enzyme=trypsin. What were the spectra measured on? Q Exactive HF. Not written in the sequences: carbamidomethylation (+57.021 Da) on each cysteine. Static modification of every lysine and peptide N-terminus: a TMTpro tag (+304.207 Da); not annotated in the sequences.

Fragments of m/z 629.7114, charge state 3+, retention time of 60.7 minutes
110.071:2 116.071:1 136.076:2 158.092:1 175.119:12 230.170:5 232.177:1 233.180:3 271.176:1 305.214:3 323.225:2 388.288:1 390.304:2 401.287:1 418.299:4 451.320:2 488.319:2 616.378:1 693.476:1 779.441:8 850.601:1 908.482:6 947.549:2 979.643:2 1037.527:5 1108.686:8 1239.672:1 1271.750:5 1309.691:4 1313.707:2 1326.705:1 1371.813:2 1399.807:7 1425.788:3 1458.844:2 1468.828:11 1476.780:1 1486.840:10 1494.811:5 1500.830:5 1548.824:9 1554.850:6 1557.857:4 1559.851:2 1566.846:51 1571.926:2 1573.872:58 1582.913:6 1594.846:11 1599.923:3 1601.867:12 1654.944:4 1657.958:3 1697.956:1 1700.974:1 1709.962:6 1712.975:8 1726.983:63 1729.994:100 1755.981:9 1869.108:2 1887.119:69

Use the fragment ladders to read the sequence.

Precursor: m/z 629.7114; charge: 3+; neutral mass: 1886.112 Da.

Starting from water plus a proton (19.018), the y series reads from the C-terminus:
y1 175.119: +156.101 = R
y3 401.287: +226.168 = a gap consistent with L/I + L/I
y4 488.319: +87.032 = S
y5 616.378: +128.059 = Q
y6 779.441: +163.063 = Y
y7 908.482: +129.041 = E
y8 1037.527: +129.045 = E
From the last y ion to the whole peptide (MH+): 849.59 = maybe K(+304.21) + L/I, after taking off the terminal +304.21; order not shown

For the b series, read from the N-terminus and start from a proton (1.007):
b1 418.299: +417.292 = L/I with the terminal +304.21
b2 850.601: +432.302 = K(+304.21)
b3 979.643: +129.042 = E
b4 1108.686: +129.043 = E
b5 1271.750: +163.064 = Y
b6 1399.807: +128.057 = Q
b7 1486.840: +87.033 = S
b8 1599.923: +113.083 = L/I
Final b -> MH+ less water: 269.19 = maybe L/I + R; order not shown

From b 1599.923, y 175.119 and the neutral mass: 113.08 = L/I

With a calculated mass of 1886.112 Da, LKEEYQSLIR is the matched peptide. The steps do not tell L from I, so the letters chosen there are not shown by the ladders.

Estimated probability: 99%
Explained peaks:
ion	m/z
immonium Y	136.076
y1-NH3	158.092
y1	175.119
y2-NH3	271.176
intact tag	305.214
a1	390.304
y3	401.287
b1	418.299
y4	488.319
y5	616.378
y6	779.441
b2	850.601
y7	908.482
b3	979.643
y8	1037.527
b4	1108.686
b5	1271.750
a6	1371.813
b6	1399.807
a7	1458.844
b7-H2O	1468.828
b7	1486.840
a8	1571.926
b8	1599.923
prec	1887.119